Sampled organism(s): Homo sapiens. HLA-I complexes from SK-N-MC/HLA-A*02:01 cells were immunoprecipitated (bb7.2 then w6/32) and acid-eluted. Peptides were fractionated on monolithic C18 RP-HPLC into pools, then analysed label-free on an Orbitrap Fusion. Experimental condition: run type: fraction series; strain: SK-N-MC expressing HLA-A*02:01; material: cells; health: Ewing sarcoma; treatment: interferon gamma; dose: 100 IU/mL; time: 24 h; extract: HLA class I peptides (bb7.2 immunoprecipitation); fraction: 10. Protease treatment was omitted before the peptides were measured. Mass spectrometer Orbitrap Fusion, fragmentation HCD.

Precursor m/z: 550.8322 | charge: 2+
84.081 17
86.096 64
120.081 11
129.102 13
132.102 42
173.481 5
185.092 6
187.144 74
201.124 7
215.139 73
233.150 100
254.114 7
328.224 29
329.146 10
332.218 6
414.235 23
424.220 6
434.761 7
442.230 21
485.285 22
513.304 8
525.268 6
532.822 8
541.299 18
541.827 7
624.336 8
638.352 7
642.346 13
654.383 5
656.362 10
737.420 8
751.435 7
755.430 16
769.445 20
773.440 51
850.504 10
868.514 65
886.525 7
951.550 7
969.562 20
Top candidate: TLLPSSGLVTL
How sure: very strong, 99%
Other contenders: none close
PTMs: none
Precursor mass error: +0.9 ppm
Intensity explained: 80%
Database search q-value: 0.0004
Protein match: Nck-associated protein 5 (NCKAP5, O14513)
Protein's organism: Homo sapiens
Observed mass: 1099.650 Da
Order taken from the database: T1-L2, P4-G7
Fragment annotation:
86.096 → imm(L/I)
132.102 → y1
185.092 → internal-PS
187.144 → a2
201.124 → internal-VT
215.139 → b2
233.150 → y2
328.224 → b3
329.146 → internal-PSSG
332.218 → y3
442.230 → internal-PSSGL
541.299 → internal-PSSGLV
541.827 → precursor-H2O^2
638.352 → b7-H2O
656.362 → b7
751.435 → b8-H2O
755.430 → y8-H2O
769.445 → b8
773.440 → y8
850.504 → b9-H2O
868.514 → b9
886.525 → y9
951.550 → b10-H2O
969.562 → b10